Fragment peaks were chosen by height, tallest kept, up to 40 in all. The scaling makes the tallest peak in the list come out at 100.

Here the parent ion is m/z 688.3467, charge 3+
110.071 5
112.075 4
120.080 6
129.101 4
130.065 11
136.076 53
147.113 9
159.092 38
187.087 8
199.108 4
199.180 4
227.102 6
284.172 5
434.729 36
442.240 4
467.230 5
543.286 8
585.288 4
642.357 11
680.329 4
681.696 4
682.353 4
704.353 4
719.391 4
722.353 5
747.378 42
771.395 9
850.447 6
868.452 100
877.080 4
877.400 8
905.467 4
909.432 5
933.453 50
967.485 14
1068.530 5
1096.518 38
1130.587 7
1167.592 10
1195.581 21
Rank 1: [Acetyl]-NRTFSVWYVPEVTGTHK
P(correct): 0.99
PTMs: acetylation on the N-terminus | Molecular formula: C95H139N25O27 | Calculated mass: 2062.0272 Da | From protein: Filamin-A (FLNA, P21333) | Location: 339-355 | Taxon: Homo sapiens | Order taken from the database: N1-V6, G14-T15
Annotated peaks:
ion	m/z
immonium H	110.07
immonium F	120.08
y1-18	129.10
immonium Y	136.08
y1	147.11
immonium W	159.09
internal PE-28	199.11
internal PE	227.10
y2	284.17
y8^2	434.73
y4	442.24
b7^2	467.23
y5	543.29
internal PEVTGT	585.29
y6	642.36
prec-18^3	682.35
b6	747.38
y7	771.40
y8-18	850.45
y8	868.45
b7	933.45
a8	1068.53
b8	1096.52
y10	1130.59
a9	1167.59
b9	1195.58

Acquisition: organism=Homo sapiens. Protease for the digest: trypsin. Fragmentation = HCD.